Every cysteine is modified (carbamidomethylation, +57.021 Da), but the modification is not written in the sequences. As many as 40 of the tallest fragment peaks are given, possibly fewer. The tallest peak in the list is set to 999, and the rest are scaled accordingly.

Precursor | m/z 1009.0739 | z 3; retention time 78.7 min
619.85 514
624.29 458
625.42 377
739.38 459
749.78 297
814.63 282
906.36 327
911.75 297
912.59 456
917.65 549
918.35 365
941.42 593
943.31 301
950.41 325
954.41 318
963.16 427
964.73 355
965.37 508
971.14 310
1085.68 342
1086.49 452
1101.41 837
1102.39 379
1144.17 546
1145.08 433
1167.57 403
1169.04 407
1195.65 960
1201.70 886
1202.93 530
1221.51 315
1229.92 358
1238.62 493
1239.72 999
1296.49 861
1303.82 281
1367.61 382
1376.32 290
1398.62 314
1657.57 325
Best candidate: (fo)-FVCNSGYKIEGDEEMHCSDDGFWSK [moderate]; alternatively FVCNS(fo)GYKIEGDEEMHCSDDGFWSK [very weak]
Same sequence; the site is what is uncertain.
Neutral mass: 3024.200 Da
Annotation, taking the likeliest candidate:
  619.85 y10 2+
  624.29 y5
  739.38 y6
  749.78 y12 2+
  814.63 y13 2+ or b21-H2O 3+
  911.75 y23-H2O 3+
  941.42 y8
  963.16 b16 2+
  964.73 y16 2+
  1085.68 y18 2+
  1086.49 b18 2+
  1101.41 y9
  1102.39 y9 iso1
  1144.17 b19 2+
  1195.65 y20 2+
  1201.70 b20 2+
  1229.92 b21 2+
  1238.62 y10
  1296.49 y22 2+
  1303.82 b22 2+
  1376.32 y23 2+
  1398.62 b12

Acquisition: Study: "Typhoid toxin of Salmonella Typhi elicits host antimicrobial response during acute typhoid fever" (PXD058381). The analysed material came from Homo sapiens. Protease used: trypsin. Which instrument and fragmentation? LTQ Orbitrap Elite and CID. MS2 resolution: low (0.5 m/z tolerance).